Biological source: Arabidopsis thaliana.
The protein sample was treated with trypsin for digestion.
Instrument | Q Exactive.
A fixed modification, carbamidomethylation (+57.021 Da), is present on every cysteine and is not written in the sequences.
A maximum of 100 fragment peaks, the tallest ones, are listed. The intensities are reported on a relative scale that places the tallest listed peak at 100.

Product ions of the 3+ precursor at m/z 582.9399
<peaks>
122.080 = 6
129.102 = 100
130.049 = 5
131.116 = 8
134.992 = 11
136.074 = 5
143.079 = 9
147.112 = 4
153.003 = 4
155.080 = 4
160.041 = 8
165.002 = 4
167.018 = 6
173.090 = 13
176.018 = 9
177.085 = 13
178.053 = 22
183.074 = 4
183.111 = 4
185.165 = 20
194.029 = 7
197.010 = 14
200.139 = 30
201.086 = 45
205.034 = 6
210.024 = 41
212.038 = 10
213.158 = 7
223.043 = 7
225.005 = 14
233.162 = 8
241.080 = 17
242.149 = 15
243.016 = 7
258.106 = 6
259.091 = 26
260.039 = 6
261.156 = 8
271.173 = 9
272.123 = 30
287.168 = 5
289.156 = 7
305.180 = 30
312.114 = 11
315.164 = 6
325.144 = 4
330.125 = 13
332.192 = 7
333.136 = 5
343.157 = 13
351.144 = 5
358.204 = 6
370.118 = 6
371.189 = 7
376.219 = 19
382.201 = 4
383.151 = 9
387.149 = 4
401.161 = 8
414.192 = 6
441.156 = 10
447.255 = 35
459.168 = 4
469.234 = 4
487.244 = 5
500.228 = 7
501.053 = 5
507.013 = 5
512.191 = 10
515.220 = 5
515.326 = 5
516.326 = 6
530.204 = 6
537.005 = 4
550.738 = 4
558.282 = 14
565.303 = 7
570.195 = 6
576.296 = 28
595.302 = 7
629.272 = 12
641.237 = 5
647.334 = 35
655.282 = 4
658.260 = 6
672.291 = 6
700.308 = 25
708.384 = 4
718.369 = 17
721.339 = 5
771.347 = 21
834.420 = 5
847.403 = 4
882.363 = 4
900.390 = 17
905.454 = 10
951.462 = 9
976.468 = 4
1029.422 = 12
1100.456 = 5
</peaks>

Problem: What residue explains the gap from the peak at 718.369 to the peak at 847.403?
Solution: The observed gap, 129.034, agrees with the residue mass of glutamate (E), 129.043.

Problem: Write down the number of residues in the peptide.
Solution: 17 amino acid residues.

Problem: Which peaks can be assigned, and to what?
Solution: y2 177.085, b2 242.149, int AAK 271.173, int EAA 272.123, y3-18 287.168, y3 305.180, y7-18^2 315.164, int EEA 330.125, int AAEA 343.157, y4-18 358.204, b3 371.189, y4 376.219, int QEE 387.149, int EEAA 401.161, y5 447.255, int EEEA 459.168, b4 500.228, y6-18 558.282, y6 576.296, b5 629.272, y7 647.334, b6 700.308, y8 718.369, b7 771.347, y9 847.403, b8-18 882.363, b8 900.390, y10 976.468, b9 1029.422, b10 1100.456

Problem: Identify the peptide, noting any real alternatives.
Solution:
1) LQEEEAAEEAAEAAKSA, probability 99%

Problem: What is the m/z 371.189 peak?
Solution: At m/z 371.189: b3, corresponding to the first 3 residues (LQE), charge 1+.

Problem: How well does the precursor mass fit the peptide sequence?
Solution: Calc. m/z 582.9391, error +1.3 ppm.